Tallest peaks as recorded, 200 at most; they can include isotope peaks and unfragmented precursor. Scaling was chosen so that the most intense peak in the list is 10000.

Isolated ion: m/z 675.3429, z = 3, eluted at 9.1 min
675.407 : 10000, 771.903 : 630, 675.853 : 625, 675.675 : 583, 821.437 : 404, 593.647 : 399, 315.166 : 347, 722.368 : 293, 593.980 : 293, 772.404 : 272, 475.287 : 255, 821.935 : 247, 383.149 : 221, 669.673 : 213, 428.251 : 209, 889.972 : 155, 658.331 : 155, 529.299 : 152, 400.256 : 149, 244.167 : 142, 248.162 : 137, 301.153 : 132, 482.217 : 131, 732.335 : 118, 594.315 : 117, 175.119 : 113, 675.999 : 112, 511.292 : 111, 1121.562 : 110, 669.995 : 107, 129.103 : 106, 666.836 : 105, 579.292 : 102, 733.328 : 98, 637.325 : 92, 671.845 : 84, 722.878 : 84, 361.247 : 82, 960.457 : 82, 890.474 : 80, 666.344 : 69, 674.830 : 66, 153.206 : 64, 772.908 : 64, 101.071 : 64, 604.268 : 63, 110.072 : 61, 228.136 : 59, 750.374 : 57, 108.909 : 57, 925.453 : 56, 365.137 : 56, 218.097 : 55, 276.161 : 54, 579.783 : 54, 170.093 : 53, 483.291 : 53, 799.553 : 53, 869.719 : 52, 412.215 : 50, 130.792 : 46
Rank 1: NMHVVTGKPVGAGGSEGRDR (confidence 90%)
Modified residues: none | Molecular formula: C82H138N30O28S | Backbone bonds with an ion: 8 of 19 | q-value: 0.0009 | Taxon: Cellulophaga lytica | Observed mass: 2023.007 Da | Order taken from the database: G7-K8, P9-D19
Fragment assignments: y16^2 771.903, y17^2 821.437, y18^3 593.647, y15^2 722.368, y18^3 isotope 593.980, y16^2 isotope 772.404, y17^2 isotope 821.935, b3 383.149, y18^2 889.972, b4 482.217, y18^3 2nd isotope 594.315, y1 175.119, y12^2 579.292, y19^3 637.325, y14^2 671.845, y18^2 isotope 890.474, y16^2 2nd isotope 772.908, H immonium 110.072, internal VGA 228.136, b19^2 925.453, b3-H2O 365.137, a2 218.097

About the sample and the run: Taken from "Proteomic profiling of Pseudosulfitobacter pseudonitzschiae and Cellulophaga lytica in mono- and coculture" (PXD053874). Species listed for the study: Cellulophaga lytica and Pseudosulfitobacter pseudonitzschiae. Recorded for this sample: material: cells from agar colonies; medium: RMAR agar (1.2% agar). Cleaved with trypsin. Acquisition: HCD on Orbitrap Exploris 480.